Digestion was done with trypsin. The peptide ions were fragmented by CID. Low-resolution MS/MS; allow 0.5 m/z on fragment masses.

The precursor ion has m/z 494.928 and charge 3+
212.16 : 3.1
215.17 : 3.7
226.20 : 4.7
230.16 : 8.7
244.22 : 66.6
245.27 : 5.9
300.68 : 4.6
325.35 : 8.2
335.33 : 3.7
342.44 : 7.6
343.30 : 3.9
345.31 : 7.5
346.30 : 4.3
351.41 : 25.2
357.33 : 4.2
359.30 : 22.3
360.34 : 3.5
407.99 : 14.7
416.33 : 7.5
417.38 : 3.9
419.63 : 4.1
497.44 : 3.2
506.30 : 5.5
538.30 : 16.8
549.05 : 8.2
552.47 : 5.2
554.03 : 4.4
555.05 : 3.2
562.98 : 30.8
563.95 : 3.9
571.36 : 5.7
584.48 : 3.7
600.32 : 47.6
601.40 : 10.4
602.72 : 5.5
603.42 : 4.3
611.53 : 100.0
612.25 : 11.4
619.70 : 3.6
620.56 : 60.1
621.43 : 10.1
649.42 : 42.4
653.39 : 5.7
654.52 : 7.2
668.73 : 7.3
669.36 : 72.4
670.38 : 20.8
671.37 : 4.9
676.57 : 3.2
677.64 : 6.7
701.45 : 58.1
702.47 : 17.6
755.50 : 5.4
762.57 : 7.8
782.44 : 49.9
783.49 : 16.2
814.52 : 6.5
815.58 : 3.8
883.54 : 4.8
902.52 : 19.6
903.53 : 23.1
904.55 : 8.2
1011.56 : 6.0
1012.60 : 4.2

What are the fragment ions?
y2 +PK (244.22) | y3 +D (359.30) | y5 +QL (600.32) | y5^2+ (300.68) | y6 +T (701.45) | y6^2+ (351.41) | y7 +I (814.52) | y7^2+ (407.99) | b4 (538.30) | b5 +M (669.36) | b6 +I (782.44) | b7 +T (883.54) | b8 +Q (1011.56) | b8^2+ (506.30) | b9^2+ +L (562.98) | b10^2+ +D (620.56) | y2-H2O (226.20) | b10-H2O^2+ (611.53) | y3 isotope (360.34) | y5 isotope (601.40) | b5 isotope (670.38) | y6 isotope (702.47) | b6 isotope (783.49) | y7 isotope (815.58) | b8 isotope (1012.60)

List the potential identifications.
KFDFMITQLDPK, probability 0.99

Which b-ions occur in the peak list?
b4, b5, b6, b7, b8, b9 and b10.

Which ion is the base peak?
Ion b10-H2O^2+ is the peak at m/z 611.53: the first 10 residues (KFDFMITQLD), charge 2+ after loss of water.